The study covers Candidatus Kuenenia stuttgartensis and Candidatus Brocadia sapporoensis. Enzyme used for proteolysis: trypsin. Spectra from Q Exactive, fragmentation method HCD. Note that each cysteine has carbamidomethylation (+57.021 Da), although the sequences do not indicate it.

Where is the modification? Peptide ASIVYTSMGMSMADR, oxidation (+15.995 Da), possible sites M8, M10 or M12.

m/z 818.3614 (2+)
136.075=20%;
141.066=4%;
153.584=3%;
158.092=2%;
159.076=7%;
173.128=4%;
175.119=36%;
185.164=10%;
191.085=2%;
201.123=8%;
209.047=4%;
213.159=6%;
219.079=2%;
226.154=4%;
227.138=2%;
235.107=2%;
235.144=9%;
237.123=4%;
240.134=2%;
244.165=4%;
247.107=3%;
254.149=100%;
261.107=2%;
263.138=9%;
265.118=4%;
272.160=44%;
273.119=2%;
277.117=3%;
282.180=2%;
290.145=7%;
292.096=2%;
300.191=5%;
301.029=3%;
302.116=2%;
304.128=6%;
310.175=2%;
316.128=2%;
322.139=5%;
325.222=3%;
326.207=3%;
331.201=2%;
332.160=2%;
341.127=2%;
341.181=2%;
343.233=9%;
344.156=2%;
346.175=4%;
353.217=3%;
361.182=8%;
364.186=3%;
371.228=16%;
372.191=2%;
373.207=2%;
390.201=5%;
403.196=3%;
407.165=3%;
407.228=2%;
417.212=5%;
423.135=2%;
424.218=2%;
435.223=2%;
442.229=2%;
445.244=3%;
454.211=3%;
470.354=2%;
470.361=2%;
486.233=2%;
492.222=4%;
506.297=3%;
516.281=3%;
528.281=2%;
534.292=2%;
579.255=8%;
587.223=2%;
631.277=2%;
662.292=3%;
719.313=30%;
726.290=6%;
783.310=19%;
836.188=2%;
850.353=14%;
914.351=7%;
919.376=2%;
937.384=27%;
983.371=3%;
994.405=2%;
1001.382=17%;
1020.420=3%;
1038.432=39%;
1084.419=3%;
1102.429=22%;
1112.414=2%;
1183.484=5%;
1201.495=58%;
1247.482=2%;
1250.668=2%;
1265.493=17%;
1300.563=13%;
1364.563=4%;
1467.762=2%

Modification site M10, peptide ASIVYTSMGM(+15.99)SMADR. It is M10, and not M8, that fits y6 at 726.290 and y7 at 783.310. Checked against y4 at 492.222 and y5 at 579.255: M10 fits, no fit for M12.

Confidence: 99%
Explained peaks: {"Imm-Y": 136.075, "b2-H2O": 141.066, "y1-NH3": 158.092, "b2": 159.076, "int. SI-CO": 173.128, "y1": 175.119, "int. IV-CO": 185.164, "int. SM-CO": 191.085, "int. SI": 201.123, "int. IV": 213.159, "int. SM": 219.079, "int. VY-CO": 235.144, "int. YT-CO": 237.123, "a3": 244.165, "int. YT-H2O": 247.107, "b3-H2O": 254.149, "int. VY": 263.138, "int. YT": 265.118, "b3": 272.160, "y2-NH3": 273.119, "int. SIV-H2O": 282.180, "y2": 290.145, "int. GM(+15.99)S": 292.096, "int. SIV": 300.191, "a4": 343.233, "y3-NH3": 344.156, "int. VYT-H2O": 346.175, "b4-H2O": 353.217, "y3": 361.182, "int. VYT": 364.186, "b4": 371.228, "int. SMGM(+15.99)": 423.135, "y4": 492.222, "a5": 506.297, "b5-H2O": 516.281, "b5": 534.292, "y5": 579.255, "y6-CH4SO": 662.292, "y7-CH4SO": 719.313, "y6": 726.290, "y7": 783.310, "y8-CH4SO": 850.353, "y8": 914.351, "y9-CH4SO": 937.384, "y9-H2O": 983.371, "y9": 1001.382, "y10-CH4SO": 1038.432, "y10-H2O": 1084.419, "y10": 1102.429, "y11-CH4SO": 1201.495, "y11-H2O": 1247.482, "y11": 1265.493, "y12-CH4SO": 1300.563, "y12": 1364.563}